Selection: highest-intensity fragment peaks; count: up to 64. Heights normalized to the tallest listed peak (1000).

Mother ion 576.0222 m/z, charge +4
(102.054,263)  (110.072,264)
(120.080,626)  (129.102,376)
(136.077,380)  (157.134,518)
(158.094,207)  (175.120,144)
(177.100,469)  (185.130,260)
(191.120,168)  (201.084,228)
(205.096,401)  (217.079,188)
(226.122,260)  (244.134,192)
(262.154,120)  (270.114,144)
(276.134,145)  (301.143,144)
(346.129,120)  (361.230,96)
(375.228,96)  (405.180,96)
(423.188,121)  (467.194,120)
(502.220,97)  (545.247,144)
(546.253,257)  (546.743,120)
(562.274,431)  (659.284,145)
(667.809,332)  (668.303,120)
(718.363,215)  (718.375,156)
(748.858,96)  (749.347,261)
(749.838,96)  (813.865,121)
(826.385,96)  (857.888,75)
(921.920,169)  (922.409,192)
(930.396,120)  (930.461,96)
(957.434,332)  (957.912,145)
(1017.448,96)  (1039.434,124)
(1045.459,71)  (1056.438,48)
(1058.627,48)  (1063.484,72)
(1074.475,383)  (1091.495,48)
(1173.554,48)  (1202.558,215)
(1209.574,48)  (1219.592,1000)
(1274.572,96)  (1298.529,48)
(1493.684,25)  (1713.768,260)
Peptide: ALGFAESEYNKGSNDRYHSR, probable
Formula: C98H145N31O34
Calculated monoisotopic mass: 2300.0570 Da
Bonds covered: 8 of 19
Source protein: Cystatin-C (CST3, O97862)
Organism: Oryctolagus cuniculus
Fragment assignments: Imm-E = 102.054, Imm-H = 110.072, Imm-F = 120.080, Imm-Y = 136.077, a2 = 157.134, y1-NH3 = 158.094, y1 = 175.120, b2 = 185.130, internal GF = 205.096, y2 = 262.154, internal GFA = 276.134, internal GFAE = 405.180, y4-NH3 = 545.247, y9²⁺ = 546.253, y4 = 562.274, y5 = 718.375, y12²⁺ = 748.858, y8-NH3 = 1017.448, y9-NH3 = 1074.475, y9 = 1091.495, y10-NH3 = 1202.558, y10 = 1219.592

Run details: The analysed material came from Oryctolagus cuniculus. Experimental condition: strain: paternal line R; material: seminal plasma; extract: 1D SDS-PAGE gel slices, in-gel trypsin digest. Peptides were produced with trypsin as the protease. Recorded on TripleTOF 5600.